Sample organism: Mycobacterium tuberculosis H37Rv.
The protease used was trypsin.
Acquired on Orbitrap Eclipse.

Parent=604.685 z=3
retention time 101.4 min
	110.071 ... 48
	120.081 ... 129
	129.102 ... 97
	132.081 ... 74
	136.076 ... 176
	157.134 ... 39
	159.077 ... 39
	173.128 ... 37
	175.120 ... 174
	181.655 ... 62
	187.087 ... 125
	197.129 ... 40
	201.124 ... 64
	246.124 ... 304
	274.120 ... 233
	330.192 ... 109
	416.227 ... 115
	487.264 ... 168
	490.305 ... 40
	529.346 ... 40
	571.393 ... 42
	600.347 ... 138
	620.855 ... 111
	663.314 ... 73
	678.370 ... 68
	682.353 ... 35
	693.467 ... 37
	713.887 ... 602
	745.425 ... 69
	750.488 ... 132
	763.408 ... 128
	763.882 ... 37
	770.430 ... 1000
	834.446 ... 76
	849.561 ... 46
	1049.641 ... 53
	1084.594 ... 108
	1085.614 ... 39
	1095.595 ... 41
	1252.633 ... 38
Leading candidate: AGIKPIIGVEAYIAPGSR (confidence 99%)
Mods: none | Calculated monoisotopic mass: 1811.0305 Da | Intensity explained: 25% | From protein: DNA polymerase III subunit alpha (dnaE1, P9WNT7) | Location: 64-81 | Species: Mycobacterium tuberculosis | Observed mass: 1811.033 Da
Assignments:
136.076: Imm-Y
175.120: y1
487.264: y5
600.347: y6
750.488: b8
763.408: y7
416.227: y4
834.446: y8
1049.641: b11
849.561: b9
693.467: b7